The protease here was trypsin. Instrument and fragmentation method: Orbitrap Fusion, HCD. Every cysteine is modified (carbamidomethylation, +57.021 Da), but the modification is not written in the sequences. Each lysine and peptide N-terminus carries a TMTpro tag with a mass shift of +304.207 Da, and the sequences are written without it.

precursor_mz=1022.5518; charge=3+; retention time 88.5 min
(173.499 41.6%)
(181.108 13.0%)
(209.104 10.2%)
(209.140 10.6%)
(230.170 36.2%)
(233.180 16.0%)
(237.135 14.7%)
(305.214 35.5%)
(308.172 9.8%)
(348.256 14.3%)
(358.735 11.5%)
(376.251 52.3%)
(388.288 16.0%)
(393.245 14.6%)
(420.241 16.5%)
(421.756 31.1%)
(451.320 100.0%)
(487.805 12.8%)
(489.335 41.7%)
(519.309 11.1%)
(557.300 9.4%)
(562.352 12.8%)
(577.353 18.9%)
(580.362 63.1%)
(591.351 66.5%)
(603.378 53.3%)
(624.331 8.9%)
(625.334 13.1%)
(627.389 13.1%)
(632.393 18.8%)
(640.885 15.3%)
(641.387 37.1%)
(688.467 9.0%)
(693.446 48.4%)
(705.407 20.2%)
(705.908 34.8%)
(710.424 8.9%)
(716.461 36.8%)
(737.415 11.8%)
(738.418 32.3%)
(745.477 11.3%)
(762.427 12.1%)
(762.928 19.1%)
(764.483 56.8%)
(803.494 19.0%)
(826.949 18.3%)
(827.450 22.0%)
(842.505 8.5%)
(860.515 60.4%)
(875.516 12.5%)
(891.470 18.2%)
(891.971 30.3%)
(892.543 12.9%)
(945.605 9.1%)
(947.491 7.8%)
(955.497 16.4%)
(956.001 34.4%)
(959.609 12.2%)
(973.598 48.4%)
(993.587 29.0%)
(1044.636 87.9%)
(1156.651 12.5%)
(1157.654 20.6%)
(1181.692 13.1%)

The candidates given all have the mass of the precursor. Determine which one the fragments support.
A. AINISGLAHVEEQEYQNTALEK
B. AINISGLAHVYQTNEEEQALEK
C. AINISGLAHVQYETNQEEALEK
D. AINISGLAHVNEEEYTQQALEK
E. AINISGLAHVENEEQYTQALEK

E, that is, AINISGLAHVENEEQYTQALEK. Matched b and y ions per candidate: 16 for A, 16 for B, 15 for C, 19 for D and 23 for E.

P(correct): 0.99
Matched peaks:
y1: 451.320
y2: 580.362
y3: 693.446
y4: 764.483
y5: 892.543
y6: 993.587
y7: 1156.651
b1: 376.251
b2: 489.335
b3: 603.378
b4: 716.461
b5: 803.494
b6: 860.515
b7: 973.598
b8: 1044.636
b9: 1181.692
b9 2+: 591.351
b10 2+: 640.885
b11 2+: 705.407
b12 2+: 762.427
b13 2+: 826.949
b14 2+: 891.470
b15 2+: 955.497
y2-H2O: 562.352
y5-NH3: 875.516
b6-H2O: 842.505
a1: 348.256
a4: 688.467
a7: 945.605
internal AH-CO: 181.108
internal AH: 209.104
internal HV-CO: 209.140
internal HV: 237.135
internal AHV: 308.172
whole tag: 305.214
b12 2+ 13C: 762.928
b13 2+ 13C: 827.450
b14 2+ 13C: 891.971
b15 2+ 13C: 956.001